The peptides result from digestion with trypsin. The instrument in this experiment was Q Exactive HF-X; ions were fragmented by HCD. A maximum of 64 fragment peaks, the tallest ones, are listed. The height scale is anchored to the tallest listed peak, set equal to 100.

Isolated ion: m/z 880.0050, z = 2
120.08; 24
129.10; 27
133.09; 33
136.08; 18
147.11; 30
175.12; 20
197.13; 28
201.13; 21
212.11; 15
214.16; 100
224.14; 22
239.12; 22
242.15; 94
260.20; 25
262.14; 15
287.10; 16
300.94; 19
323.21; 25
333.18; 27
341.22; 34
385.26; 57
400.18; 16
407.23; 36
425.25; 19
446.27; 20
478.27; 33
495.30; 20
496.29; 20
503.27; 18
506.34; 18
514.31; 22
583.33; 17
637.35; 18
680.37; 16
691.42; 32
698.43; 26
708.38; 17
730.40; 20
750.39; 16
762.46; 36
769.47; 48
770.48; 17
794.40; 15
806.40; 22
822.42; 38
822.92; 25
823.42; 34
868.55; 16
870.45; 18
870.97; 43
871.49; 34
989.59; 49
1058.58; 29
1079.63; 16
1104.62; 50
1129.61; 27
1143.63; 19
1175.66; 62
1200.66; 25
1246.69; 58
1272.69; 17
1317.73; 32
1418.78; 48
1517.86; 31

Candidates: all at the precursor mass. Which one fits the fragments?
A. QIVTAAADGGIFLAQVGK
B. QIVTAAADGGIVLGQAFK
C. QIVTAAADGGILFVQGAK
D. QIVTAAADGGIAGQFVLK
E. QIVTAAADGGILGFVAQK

Answer: D

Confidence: 99%
Peak labels: 214.16 -> a2, 242.15 -> b2, 1175.66 -> y12, 1246.69 -> y13, 1104.62 -> y11, 989.59 -> y10, 1418.78 -> y15, 762.46 -> y7, 341.22 -> b3, 871.49 -> precursor-NH3²⁺, 691.42 -> y6, 1317.73 -> y14, 1517.86 -> y16, 147.11 -> y1, 129.10 -> y1-H2O, 260.20 -> y2, 323.21 -> b3-H2O, 120.08 -> imm F, 224.14 -> b2-H2O, 201.13 -> int VT, 495.30 -> y10²⁺, 425.25 -> b4-NH3, 506.34 -> y4